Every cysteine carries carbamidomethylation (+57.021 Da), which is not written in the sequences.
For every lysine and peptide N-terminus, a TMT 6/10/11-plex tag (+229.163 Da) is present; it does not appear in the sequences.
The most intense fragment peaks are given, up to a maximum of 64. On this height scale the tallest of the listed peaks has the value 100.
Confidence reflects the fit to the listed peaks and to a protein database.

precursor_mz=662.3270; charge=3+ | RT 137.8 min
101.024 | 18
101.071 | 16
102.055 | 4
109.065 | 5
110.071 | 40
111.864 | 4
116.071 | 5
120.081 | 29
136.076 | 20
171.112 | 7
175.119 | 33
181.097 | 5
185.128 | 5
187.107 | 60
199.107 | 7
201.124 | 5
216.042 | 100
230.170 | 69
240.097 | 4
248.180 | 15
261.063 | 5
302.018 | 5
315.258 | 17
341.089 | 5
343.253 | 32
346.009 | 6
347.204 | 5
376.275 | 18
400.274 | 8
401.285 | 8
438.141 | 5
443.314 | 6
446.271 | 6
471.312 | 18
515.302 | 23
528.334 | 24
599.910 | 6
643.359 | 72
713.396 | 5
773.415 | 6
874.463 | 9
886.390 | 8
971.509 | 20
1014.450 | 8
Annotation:
- 101.071: Imm-Q
- 102.055: Imm-E
- 136.076: Imm-Y
- 175.119: y1
- 216.042: Imm-Y(ph)
- 230.170: cleaved tag
- 315.258: a1
- 343.253: b1
- 400.274: b2
- 401.285: y3
- 443.314: a3
- 471.312: b3
- 528.334: b4
- 643.359: b5
- 773.415: y6
- 874.463: y7
- 886.390: b6
- 971.509: y8
- 1014.450: b7
Interpretation: IGAGDY[Phospho]QPTEQDILR (0.99)
Molecular formula: C80[13C]4H135N21[15N]O31P
Theoretical neutral mass: 1983.9506 Da
Share of listed intensity explained: 62%
Organism: Mus musculus
Stretches of unproven order: E10-D12

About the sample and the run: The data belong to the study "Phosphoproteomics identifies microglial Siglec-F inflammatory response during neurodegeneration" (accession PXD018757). Biological source: Mus musculus. Recorded for this sample: method: TMT labelled, phosphopeptide enrichment, LC-MS/MS; extract: phosphotyrosine enrichment. Digestion of the proteins employed trypsin. The method of fragmentation was HCD.